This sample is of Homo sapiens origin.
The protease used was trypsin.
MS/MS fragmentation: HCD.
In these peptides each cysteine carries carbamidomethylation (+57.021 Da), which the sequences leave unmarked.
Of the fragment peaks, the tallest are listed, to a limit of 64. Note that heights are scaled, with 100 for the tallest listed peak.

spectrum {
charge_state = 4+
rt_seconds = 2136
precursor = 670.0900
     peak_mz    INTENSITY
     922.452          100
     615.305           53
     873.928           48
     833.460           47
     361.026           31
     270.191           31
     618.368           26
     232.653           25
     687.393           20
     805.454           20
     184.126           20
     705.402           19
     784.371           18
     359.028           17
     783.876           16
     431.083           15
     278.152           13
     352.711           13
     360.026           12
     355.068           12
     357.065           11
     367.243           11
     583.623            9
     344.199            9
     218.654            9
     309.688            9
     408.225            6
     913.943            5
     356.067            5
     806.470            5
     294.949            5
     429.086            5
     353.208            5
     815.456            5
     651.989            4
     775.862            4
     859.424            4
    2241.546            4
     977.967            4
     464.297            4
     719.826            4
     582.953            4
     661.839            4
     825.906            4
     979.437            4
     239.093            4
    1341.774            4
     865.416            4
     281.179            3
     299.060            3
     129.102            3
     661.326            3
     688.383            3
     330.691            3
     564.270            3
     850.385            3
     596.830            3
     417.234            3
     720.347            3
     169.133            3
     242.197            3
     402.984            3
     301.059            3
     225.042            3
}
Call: RIPPPGSQPPVLNTSREPSQMEMK isolated at M+1 - 85%
Modified residues: none; Elemental formula: C114H190N34O36S2; Theoretical neutral mass: 2675.3523 Da; Share of listed intensity explained: 65%; Backbone bonds with an ion: 11 of 23; Protein: Protein PRRC2B (PRRC2B, Q5JSZ5); Organism: Homo sapiens; Measured neutral mass: 2676.331 Da (M+1 peak)
Fragment ions: 278.152 (y2), 850.385 (y7), 775.862 (y13^2), 873.928 (y15^2), 582.953 (y15^3), 922.452 (y16^2), 615.305 (y16^3), 270.191 (b2), 367.243 (b3), 184.126 (b3^2), 464.297 (b4), 232.653 (b4^2), 281.179 (b5^2), 618.368 (b6), 309.688 (b6^2), 705.402 (b7), 353.208 (b7^2), 833.460 (b8), 417.234 (b8^2), 129.102 (y1-H2O), 865.416 (y15-NH3^2), 913.943 (y16-NH3^2), 977.967 (y17-NH3^2), 687.393 (b7-H2O), 688.383 (b7-NH3), 344.199 (b7-H2O^2), 815.456 (b8-H2O), 408.225 (b8-H2O^2), 242.197 (a2)